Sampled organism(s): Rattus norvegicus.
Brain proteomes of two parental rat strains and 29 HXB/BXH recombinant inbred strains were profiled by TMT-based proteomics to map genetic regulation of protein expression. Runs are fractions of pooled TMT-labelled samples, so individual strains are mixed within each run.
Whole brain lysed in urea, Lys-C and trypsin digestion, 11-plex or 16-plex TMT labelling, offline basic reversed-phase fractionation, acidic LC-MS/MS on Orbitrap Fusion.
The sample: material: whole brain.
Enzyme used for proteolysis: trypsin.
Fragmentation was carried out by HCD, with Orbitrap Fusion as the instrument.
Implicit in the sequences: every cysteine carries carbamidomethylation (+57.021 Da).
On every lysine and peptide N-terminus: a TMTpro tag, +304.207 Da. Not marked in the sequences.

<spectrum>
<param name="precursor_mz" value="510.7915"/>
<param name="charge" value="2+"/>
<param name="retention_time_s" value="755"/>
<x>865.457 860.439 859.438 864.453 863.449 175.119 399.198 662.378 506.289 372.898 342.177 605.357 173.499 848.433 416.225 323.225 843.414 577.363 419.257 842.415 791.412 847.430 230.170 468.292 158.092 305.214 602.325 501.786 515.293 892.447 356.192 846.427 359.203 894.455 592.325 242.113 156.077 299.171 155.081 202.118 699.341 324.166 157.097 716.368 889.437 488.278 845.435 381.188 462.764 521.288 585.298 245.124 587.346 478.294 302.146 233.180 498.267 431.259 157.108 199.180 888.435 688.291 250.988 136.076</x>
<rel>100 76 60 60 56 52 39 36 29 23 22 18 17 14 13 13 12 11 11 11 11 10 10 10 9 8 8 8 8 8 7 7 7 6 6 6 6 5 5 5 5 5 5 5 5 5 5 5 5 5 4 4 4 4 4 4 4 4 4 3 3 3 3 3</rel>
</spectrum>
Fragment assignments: y1-H2O at 157.108; y1-NH3 at 158.092; y1 at 175.119; internal GPS at 242.113; y2-NH3 at 245.124; tag ion at 305.214; y3-NH3 at 342.177; y3 at 359.203; y4-NH3 at 399.198; y4 at 416.225; b1 at 419.257; a2 at 478.294; b2-H2O at 488.278; y5-NH3 at 498.267; precursor-H2O++ at 501.786; b2 at 506.289; y5 at 515.293; a3 at 577.363; y6-NH3 at 585.298; b3-H2O at 587.346; y6 at 602.325; b3 at 605.357; b4 at 662.378
Putative peptide: NSVGPSR (very strong)
Mods: only the fixed ones; From protein: DnaJ (Hsp40) homolog, subfamily B, member 4 (Dnajb4, A0A9K3Y755); Protein positions: 147-153; Measured neutral mass: 1019.568 Da; Order not fixed by the main ion series: P5-S6